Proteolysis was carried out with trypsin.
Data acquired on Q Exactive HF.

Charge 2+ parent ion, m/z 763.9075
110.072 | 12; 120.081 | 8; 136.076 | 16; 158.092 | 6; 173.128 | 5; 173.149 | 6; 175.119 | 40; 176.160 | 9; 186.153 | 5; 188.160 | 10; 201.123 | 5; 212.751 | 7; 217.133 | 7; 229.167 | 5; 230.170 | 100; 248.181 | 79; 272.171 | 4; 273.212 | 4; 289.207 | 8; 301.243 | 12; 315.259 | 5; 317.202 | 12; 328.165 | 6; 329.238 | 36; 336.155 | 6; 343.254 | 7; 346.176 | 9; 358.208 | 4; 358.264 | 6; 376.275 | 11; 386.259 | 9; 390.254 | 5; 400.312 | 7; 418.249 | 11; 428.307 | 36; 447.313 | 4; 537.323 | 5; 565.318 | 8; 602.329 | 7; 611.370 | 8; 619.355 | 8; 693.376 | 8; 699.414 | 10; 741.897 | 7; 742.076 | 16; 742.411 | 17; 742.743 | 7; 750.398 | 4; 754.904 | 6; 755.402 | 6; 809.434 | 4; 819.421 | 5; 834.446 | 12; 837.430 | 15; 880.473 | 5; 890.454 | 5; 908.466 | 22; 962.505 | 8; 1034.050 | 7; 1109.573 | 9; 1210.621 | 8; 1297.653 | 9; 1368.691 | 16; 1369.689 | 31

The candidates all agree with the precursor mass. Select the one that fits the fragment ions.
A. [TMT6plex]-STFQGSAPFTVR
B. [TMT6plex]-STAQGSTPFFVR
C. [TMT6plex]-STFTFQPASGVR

A = [TMT6plex]-STFQGSAPFTVR. b and y ions with a match: 13 for A, 5 for B and 7 for C.

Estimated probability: 99%
Peak assignments:
intact tag 230.170
y1+ 175.119
b7+ 908.466
b6+ 837.430
b1+ 317.202
y8+ 834.446
b2+ 418.249
y10+ 1109.573
PFT internal 346.176
y5+ 619.355
y9+ 962.505
imm(F) 120.081
a1+ 289.207
b3+ 565.318
b4+ 693.376
y11+ 1210.621
y5-NH3+ 602.329
precursor-NH3++ 755.402
y1-NH3+ 158.092
PFT-H2O internal 328.165
precursor-H2O++ 754.904
a7+ 880.473
a2+ 390.254
a3+ 537.323
b7-H2O+ 890.454
b6-H2O+ 819.421
b5+ 750.398
a6+ 809.434
y3-NH3+ 358.208